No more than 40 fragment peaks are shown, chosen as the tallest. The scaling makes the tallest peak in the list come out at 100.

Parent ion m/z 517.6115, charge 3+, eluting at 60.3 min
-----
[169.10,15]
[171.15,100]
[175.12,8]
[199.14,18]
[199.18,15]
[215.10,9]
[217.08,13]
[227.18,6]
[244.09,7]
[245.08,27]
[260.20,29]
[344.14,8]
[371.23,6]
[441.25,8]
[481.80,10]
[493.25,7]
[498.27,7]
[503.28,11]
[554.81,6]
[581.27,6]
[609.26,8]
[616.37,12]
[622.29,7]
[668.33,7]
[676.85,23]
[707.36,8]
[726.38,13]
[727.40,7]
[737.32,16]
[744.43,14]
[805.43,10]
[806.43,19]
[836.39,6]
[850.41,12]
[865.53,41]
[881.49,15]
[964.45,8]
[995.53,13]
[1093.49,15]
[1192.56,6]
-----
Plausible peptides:
1. VVDELNHQINELK, probability 99%
Mods: none | Monoisotopic mass: 1549.8100 Da | Precursor mass error: +1.7 ppm | Bonds covered: 9 of 12 | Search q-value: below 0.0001 | Protein match: Microtubule-associated protein RP/EB family member 1 (693103, A0A8R2HRI2) | Position in protein: 195-207 | Neutral mass: 1549.813 Da
Annotated peaks: 171.15 = a2, 199.14 = b2, 215.10 = int VD, 217.08 = int DE-CO, 244.09 = int NE, 245.08 = int DE, 260.20 = y2, 344.14 = int VDE, 371.23 = y3-H2O, 441.25 = y7²⁺, 493.25 = int LNHQ, 498.27 = y8²⁺, 503.28 = y4, 554.81 = y9²⁺, 616.37 = y5, 668.33 = y11-NH3²⁺, 676.85 = y11²⁺, 726.38 = y12²⁺, 727.40 = y6-NH3, 744.43 = y6, 881.49 = y7, 995.53 = y8

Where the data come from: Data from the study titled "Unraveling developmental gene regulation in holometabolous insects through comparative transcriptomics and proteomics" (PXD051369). This one is from Bombyx mori. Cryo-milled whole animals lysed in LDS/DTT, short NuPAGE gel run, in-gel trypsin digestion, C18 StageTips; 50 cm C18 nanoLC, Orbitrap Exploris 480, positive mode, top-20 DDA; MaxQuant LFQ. Proteins were cut into peptides with trypsin. Instrument = Orbitrap Exploris 480; fragmentation = HCD.